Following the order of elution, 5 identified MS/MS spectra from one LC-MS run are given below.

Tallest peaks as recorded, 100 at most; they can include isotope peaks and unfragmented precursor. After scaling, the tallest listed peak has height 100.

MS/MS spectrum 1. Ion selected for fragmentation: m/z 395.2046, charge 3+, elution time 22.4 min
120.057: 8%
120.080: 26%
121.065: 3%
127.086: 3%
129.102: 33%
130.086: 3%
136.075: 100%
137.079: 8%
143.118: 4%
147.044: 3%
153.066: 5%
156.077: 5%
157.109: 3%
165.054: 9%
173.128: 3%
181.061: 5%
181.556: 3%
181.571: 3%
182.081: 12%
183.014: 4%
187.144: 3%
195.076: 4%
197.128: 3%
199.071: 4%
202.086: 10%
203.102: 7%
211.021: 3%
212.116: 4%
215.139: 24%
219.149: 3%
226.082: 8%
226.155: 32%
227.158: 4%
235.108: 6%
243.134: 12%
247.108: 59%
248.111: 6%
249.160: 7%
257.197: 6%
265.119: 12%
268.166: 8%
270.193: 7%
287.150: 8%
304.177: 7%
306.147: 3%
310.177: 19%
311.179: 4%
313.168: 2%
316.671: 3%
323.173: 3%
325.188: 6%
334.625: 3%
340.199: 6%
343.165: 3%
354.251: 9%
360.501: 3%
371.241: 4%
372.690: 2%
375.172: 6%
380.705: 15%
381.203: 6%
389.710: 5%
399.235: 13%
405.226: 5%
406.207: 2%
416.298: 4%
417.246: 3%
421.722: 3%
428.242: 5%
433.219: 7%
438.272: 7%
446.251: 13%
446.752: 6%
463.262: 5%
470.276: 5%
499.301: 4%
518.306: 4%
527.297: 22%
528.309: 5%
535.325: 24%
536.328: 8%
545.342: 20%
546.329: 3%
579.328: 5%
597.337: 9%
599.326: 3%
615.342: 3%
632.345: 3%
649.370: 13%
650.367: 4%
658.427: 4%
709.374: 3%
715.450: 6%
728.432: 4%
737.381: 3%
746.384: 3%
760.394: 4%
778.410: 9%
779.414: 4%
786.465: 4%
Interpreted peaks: 182.081 (y1 +Y); 310.177 (y2 +K); 438.272 (y3 +K); 535.325 (y4 +P); 268.166 (y4++); 649.370 (y5 +N); 325.188 (y5++); 778.410 (y6 +E); 389.710 (y6++); 446.251 (y7++ +L); 632.345 (y5-NH3); 316.671 (y5-NH3++); 760.394 (y6-H2O); 380.705 (y6-H2O++); 265.119 (a2); 340.199 (int(NPK)); 354.251 (int(PKK)); 136.075 (Y immonium); 137.079 (Y immonium 13C); 311.179 (y2 13C); 381.203 (y6-H2O++ 13C); 446.752 (y7++ 13C); 536.328 (y4 13C); 779.414 (y6 13C)
Proposed peptide: EYLENPKKY (prob. 0.99)

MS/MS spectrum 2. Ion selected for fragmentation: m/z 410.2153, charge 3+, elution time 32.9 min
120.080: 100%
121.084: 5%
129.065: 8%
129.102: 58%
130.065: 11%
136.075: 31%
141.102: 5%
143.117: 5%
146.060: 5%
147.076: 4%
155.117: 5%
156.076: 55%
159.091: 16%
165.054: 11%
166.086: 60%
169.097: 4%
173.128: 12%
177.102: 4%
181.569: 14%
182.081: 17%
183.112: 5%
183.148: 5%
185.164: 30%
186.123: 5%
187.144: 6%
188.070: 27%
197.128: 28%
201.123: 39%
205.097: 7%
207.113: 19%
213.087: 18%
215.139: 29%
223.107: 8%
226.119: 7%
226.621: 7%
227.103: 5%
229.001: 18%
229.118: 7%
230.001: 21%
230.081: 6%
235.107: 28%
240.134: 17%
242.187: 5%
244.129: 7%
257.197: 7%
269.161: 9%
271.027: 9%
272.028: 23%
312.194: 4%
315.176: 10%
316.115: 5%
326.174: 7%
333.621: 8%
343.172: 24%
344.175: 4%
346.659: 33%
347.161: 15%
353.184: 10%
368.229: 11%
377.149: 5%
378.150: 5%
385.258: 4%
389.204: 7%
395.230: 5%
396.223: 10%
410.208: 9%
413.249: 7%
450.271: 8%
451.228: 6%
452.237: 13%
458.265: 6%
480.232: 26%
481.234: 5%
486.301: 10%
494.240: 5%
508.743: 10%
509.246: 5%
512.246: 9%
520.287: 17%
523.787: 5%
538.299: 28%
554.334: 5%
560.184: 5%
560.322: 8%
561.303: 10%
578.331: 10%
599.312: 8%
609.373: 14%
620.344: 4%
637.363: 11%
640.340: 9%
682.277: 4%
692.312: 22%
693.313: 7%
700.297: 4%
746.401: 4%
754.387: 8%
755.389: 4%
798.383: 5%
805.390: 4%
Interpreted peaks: 156.076 (y1 +H); 269.161 (y2 +I); 512.246 (y4 +EN); 640.340 (y5 +K); 754.387 (y6 +N); 451.228 (y7++ +F); 508.743 (y8++ +D); 494.240 (y4-H2O); 185.164 (a2); 120.080 (F immonium); 121.084 (F immonium 13C); 509.246 (y8++ 13C); 755.389 (y6 13C)
Proposed peptide: VIDFNKENIH (prob. 0.98)

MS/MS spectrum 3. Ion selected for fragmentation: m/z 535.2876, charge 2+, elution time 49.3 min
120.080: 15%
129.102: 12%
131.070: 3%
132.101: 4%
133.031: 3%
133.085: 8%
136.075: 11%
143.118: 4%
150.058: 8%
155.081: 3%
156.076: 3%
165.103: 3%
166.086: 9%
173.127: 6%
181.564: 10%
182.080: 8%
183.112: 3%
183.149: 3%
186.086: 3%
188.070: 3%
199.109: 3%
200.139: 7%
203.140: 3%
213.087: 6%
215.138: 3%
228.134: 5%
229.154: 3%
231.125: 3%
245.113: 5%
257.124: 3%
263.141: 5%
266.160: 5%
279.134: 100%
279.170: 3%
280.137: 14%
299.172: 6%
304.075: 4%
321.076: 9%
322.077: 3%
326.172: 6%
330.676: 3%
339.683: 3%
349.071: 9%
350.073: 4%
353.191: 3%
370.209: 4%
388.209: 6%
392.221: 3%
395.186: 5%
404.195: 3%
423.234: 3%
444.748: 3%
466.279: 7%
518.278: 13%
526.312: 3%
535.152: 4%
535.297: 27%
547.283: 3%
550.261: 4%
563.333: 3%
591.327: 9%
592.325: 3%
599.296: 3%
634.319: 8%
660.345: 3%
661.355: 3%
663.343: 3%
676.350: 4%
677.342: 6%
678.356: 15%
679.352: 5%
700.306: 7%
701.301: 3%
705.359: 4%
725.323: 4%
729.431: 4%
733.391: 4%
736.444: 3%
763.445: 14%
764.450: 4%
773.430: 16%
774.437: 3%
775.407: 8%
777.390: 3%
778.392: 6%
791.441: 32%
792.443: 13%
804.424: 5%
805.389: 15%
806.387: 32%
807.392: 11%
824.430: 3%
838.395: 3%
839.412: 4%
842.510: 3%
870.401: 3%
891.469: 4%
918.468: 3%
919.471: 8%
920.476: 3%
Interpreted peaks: 182.080 (y1 +Y); 279.134 (y2 +P); 392.221 (y3 +L); 804.424 (y7); 266.160 (b2 +KH); 353.191 (b3 +S); 466.279 (b4 +L); 563.333 (b5 +P); 678.356 (b6 +D); 339.683 (b6++); 791.441 (b7 +L); 444.748 (b8++ +P); 660.345 (b6-H2O); 330.676 (b6-H2O++); 773.430 (b7-H2O); 763.445 (a7); 326.172 (int(LPD)); 136.075 (Y immonium); 280.137 (y2 13C); 764.450 (a7 13C); 774.437 (b7-H2O 13C); 792.443 (b7 13C)
Proposed peptide: KHSLPDLPY (prob. 0.99)

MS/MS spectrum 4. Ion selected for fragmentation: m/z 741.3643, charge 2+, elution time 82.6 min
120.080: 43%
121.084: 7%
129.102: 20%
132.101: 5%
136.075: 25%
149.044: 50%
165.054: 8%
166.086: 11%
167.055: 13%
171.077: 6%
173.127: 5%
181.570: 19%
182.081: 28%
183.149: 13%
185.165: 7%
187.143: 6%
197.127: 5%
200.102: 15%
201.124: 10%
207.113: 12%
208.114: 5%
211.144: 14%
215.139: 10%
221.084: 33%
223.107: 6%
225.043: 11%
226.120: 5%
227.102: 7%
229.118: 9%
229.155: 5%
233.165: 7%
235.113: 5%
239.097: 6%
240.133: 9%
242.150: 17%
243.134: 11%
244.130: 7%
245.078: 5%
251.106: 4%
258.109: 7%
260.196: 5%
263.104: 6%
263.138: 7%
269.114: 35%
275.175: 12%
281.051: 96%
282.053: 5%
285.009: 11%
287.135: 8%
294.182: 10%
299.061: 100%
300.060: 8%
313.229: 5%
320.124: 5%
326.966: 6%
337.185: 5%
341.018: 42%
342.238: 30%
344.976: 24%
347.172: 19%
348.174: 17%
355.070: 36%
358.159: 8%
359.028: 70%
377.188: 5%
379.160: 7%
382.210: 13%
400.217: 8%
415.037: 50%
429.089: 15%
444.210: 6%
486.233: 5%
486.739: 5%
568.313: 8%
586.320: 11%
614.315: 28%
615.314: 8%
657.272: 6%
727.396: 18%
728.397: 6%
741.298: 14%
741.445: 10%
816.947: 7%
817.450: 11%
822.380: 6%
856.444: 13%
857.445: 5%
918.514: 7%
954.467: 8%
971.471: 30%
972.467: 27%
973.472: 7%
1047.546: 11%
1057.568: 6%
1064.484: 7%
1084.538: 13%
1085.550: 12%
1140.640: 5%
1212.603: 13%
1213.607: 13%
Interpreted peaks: 182.081 (y1 +Y); 269.114 (y2 +S); 244.130 (b2 +KD); 444.210 (b4 +AE); 614.315 (b6 +GI); 727.396 (b7 +L); 856.444 (b8 +E); 971.471 (b9 +D); 486.233 (b9++); 1212.603 (b11 +LQ); 251.106 (y2-H2O); 379.160 (y3-H2O); 226.120 (b2-H2O); 227.102 (b2-NH3); 586.320 (a6); 136.075 (Y immonium); 486.739 (b9++ 13C); 615.314 (b6 13C); 728.397 (b7 13C); 857.445 (b8 13C); 972.467 (b9 13C); 973.472 (b9 13C2); 1213.607 (b11 13C)
Proposed peptide: KDAEGILEDLQSY at M+1 (prob. 0.99)

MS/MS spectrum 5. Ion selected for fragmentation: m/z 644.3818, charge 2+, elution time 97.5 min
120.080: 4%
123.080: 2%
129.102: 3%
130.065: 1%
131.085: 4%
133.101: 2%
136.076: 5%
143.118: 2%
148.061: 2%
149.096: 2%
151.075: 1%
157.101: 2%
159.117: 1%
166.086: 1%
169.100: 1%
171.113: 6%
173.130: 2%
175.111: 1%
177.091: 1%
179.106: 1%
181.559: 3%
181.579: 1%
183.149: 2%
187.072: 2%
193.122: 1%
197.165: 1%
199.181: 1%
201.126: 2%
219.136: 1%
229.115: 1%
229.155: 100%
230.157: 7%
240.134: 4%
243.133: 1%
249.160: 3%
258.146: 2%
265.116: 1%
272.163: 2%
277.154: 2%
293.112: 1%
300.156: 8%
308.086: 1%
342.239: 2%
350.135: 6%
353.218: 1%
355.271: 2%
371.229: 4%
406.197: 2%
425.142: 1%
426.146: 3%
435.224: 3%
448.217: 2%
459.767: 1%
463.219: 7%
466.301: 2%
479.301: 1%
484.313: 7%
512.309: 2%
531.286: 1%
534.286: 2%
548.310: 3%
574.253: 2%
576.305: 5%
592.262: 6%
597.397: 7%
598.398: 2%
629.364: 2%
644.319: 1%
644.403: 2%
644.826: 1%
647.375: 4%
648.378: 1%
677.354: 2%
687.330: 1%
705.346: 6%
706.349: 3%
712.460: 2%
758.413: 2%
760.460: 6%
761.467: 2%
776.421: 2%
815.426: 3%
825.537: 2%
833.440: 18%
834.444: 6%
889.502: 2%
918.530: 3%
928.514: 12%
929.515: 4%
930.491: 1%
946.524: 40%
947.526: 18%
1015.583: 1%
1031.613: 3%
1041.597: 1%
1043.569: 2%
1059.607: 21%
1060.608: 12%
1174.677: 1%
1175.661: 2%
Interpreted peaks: 229.155 (y2 +PL); 342.239 (y3 +I); 712.460 (y6 +EKI); 1174.677 (y10); 171.113 (b2 +IG); 300.156 (b3 +E); 463.219 (b4 +Y); 576.305 (b5 +L); 705.346 (b6 +E); 833.440 (b7 +K); 946.524 (b8 +I); 1059.607 (b9 +I); 687.330 (b6-H2O); 815.426 (b7-H2O); 928.514 (b8-H2O); 1041.597 (b9-H2O); 143.118 (a2); 272.163 (a3); 435.224 (a4); 548.310 (a5); 677.354 (a6); 918.530 (a8); 1031.613 (a9); 187.072 (int(GE)); 240.134 (int(EK-H2O)); 243.133 (int(LE)); 249.160 (int(YL-CO)); 258.146 (int(EK)); 265.116 (int(EY-CO)); 277.154 (int(YL)); 293.112 (int(EY)); 350.135 (int(GEY)); 353.218 (int(LEK-H2O)); 355.271 (int(KII)); 371.229 (int(LEK)); 406.197 (int(EYL)); 484.313 (int(LEKI)); 136.076 (Y immonium); 230.157 (y2 13C); 706.349 (b6 13C); 834.444 (b7 13C); 929.515 (b8-H2O 13C); 947.526 (b8 13C); 1060.608 (b9 13C)
Proposed peptide: IGEYLEKIIPL (prob. 0.99)

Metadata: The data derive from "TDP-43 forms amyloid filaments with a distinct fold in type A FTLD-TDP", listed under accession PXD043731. Source organism: Homo sapiens. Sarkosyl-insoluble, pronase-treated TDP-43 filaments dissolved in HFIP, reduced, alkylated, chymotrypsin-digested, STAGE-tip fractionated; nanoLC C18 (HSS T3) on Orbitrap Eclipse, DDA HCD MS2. Protease: chymotrypsin. Data were collected with HCD fragmentation on Orbitrap Eclipse.